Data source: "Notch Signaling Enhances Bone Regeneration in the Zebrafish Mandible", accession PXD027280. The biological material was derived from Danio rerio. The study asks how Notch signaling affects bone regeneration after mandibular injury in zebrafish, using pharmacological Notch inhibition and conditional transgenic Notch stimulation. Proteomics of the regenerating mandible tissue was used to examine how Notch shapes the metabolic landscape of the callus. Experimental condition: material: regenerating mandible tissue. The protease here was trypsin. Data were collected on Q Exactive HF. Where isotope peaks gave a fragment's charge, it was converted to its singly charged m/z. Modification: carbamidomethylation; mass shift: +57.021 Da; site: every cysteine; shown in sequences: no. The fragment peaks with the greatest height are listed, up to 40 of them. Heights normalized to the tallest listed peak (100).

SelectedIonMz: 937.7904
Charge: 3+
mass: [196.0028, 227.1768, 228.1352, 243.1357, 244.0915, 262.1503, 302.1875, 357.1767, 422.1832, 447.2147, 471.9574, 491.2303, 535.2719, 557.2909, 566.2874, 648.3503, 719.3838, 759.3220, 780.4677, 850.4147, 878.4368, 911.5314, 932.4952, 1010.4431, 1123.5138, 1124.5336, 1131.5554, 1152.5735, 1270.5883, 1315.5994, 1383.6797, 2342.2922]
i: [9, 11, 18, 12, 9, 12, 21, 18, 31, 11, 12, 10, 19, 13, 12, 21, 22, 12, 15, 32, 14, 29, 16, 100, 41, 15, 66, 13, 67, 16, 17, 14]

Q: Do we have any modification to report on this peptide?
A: None to report.

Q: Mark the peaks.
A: 227.1768: int. LL; 228.1352: b2; 243.1357: int. EL; 244.0915: int. QD; 262.1503: y2; 357.1767: b3; 422.1832: y3; 535.2719: y4; 557.2909: b5; 648.3503: y5; 850.4147: y7; 1010.4431: y8; 1123.5138: y9; 1270.5883: y10; 1315.5994: b12; 1383.6797: y11

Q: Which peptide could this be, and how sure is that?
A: VQESLSADELQDLLFLCSDLLCSR (99%)

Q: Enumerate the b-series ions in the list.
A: b2, b3, b5 and b12.

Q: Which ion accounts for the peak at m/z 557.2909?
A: What appears at m/z 557.2909 is b5, namely the first 5 residues (VQESL), charge 1+.